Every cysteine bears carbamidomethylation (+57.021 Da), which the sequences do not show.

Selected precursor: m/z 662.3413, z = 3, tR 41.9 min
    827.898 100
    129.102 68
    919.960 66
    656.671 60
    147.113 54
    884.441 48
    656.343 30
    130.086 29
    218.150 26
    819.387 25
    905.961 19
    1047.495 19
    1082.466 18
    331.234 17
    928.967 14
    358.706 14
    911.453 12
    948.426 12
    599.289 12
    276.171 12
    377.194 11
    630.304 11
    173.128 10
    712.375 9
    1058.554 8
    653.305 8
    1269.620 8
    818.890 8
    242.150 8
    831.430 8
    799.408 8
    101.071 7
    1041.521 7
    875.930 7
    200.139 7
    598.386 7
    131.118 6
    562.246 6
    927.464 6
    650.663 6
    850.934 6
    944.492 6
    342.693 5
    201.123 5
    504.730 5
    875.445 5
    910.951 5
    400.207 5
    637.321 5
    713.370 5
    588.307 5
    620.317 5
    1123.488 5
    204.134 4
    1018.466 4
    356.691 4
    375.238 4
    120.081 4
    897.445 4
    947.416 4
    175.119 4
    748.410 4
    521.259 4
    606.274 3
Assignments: y1 = 147.113; y2 = 218.150; y3 = 331.234; y6++ = 358.706; y7 = 831.430; y9 = 1058.554; y15++ = 850.934; b5 = 599.289; b6 = 712.375; b6++ = 356.691; b7 = 799.408; b7++ = 400.207; b8 = 927.464; b9++ = 521.259; b11 = 1269.620; b12++ = 713.370; b14++ = 827.898; b15++ = 884.441; b16++ = 919.960; y1-H2O = 129.102; y1-NH3 = 130.086; y2-H2O = 200.139; y2-NH3 = 201.123; b14-H2O++ = 818.890; b14-NH3++ = 819.387; b15-NH3++ = 875.930; b16-H2O++ = 910.951; b16-NH3++ = 911.453; a1 = 101.071; p-H2O+++ = 656.343; p-NH3+++ = 656.671
Proposed peptides:
  QRAENLSQNIDRNDLAK, probability 0.99
Monoisotopic mass: 1984.0086 Da
Explained intensity: 73%
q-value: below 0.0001
Observed mass: 1984.002 Da
Residues the ladder does not order: Q1-R2, A3-N5, N13-D14

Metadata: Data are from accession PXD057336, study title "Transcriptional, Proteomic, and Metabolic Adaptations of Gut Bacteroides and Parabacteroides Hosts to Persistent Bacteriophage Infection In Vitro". The protein sample was treated with trypsin for digestion. Fragmentation was carried out by HCD, with Orbitrap Exploris 480 as the instrument.